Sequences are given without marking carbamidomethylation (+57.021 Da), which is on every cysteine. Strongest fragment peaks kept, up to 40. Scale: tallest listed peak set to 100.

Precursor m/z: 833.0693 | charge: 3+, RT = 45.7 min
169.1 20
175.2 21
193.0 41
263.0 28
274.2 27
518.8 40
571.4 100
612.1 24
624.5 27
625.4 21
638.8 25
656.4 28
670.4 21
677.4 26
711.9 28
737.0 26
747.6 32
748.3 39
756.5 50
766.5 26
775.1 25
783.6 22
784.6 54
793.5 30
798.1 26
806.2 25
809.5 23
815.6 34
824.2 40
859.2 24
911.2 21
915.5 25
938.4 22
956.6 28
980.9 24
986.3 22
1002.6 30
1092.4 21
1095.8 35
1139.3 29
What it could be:
1) HGLSQTGQM(ox)SPATQAAMNVPAEVR - strong
Mods: oxidation on M9
Precursor mass error: +0.5 ppm
Matched intensity: 43%
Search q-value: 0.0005
Protein match: L,D-transpeptidase family protein (KEC54_08040, A0A1P8QIM4)
Protein positions: 139-162
Fragment matches: {"175.2": "y1", "274.2": "y2", "571.4": "y5", "624.5": "b6", "670.4": "y6", "711.9": "b14-H2O++", "747.6": "b15-H2O++", "756.5": "b15++", "766.5": "y7-H2O", "784.6": "y7", "809.5": "b8", "915.5": "y8", "938.4": "b9-H2O", "956.6": "b9", "1095.8": "y21++"}

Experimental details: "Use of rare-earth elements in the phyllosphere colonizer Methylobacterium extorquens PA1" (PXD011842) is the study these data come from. Source species: Methylorubrum extorquens PA1. Sample conditions: strain: PA1; material: bacterial cells; setting: in planta (Arabidopsis thaliana phyllosphere). Protease for the digest: trypsin. Fragmentation was carried out by HCD, with Orbitrap Fusion as the instrument. MS2 resolution: low (0.5 m/z tolerance).